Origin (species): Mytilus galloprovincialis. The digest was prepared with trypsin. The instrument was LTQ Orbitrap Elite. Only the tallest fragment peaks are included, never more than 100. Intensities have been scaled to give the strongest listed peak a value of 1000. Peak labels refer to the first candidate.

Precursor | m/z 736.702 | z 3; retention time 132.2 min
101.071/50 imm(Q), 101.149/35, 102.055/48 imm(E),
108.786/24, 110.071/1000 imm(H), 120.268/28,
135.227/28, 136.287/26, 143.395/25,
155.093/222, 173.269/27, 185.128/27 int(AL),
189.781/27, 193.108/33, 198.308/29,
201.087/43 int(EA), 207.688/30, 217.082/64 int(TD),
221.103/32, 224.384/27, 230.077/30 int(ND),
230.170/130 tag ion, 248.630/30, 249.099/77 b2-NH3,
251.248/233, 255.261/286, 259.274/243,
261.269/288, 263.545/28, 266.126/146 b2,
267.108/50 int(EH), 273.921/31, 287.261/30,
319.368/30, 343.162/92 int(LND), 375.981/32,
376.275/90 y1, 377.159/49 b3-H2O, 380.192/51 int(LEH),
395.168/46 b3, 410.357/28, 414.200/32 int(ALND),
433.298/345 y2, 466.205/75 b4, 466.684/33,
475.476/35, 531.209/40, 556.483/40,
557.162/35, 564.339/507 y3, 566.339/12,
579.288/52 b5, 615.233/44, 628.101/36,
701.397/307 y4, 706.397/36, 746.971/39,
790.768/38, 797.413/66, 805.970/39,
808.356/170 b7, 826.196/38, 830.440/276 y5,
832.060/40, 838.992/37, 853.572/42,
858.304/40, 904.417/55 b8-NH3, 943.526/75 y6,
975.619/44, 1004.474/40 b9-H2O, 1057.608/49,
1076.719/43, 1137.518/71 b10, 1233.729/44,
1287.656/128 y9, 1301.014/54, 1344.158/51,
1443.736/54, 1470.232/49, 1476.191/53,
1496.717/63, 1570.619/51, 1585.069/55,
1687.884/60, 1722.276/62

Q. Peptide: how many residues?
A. 17 residues.

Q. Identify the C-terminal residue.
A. Lysine, symbol K.

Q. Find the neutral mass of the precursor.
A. Neutral mass = 3 × (m/z − 1.00728) = 2207.084 Da.

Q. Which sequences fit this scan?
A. HQEALNDLTDQLEHMGK[TMT6plex]
Chance of being right: 0.99

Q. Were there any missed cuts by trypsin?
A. None were missed.

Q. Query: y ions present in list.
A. y1, y2, y3, y4, y5, y6 and y9.

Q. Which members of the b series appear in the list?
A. b2, b3, b4, b5, b7 and b10.

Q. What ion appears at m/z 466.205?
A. The peak at m/z 466.205 comes from b4, that is, the first 4 residues (HQEA), charge 1+.